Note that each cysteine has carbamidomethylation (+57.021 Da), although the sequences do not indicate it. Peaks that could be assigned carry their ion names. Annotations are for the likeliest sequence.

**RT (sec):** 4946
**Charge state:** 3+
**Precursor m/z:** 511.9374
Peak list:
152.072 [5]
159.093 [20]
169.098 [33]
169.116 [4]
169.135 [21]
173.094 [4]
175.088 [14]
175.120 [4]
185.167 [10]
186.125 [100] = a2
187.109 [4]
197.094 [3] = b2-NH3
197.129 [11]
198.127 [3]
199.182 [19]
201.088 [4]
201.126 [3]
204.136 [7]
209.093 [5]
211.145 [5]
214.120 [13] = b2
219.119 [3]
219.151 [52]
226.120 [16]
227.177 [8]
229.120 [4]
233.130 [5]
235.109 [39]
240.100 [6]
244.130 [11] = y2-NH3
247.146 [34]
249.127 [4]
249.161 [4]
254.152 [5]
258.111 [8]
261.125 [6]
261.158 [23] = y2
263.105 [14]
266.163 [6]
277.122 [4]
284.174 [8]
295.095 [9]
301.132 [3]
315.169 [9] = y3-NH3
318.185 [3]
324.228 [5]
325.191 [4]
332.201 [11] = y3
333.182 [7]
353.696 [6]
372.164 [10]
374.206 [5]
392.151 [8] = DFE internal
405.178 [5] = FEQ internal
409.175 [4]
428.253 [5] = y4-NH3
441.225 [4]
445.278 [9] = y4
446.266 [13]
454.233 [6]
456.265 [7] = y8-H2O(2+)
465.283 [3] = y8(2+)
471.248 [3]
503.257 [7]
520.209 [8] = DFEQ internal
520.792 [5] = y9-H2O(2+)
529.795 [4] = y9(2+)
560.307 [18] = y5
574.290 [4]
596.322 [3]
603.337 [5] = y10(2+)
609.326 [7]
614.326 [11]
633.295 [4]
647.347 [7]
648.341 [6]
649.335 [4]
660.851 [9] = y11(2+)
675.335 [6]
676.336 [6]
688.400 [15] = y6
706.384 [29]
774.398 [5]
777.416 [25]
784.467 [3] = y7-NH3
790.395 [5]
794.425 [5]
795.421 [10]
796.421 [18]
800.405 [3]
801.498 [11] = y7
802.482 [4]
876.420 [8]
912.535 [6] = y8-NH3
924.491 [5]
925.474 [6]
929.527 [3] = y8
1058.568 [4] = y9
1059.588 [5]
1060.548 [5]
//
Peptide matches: {"NVDFEQLKDIANK": "near certain"}
Mods: none
Calculated monoisotopic mass: 1532.7835 Da
Precursor error: +4.5 ppm
Share of listed intensity explained: 30%
Backbone bonds with an ion: 10 of 12
Protein match: transketolase (692848, Q2F645)
Taxon: Bombyx mori
Precursor neutral mass: 1532.790 Da
Residues whose order the peaks leave open: N1-V2, N12-K13

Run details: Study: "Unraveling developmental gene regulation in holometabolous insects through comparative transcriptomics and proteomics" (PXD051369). Organism: Bombyx mori. Sample details: material: whole animal; time: egg, freshly laid (white); stage: egg. Cleavage enzyme: trypsin. Fragmentation was carried out by HCD, with Orbitrap Exploris 480 as the instrument.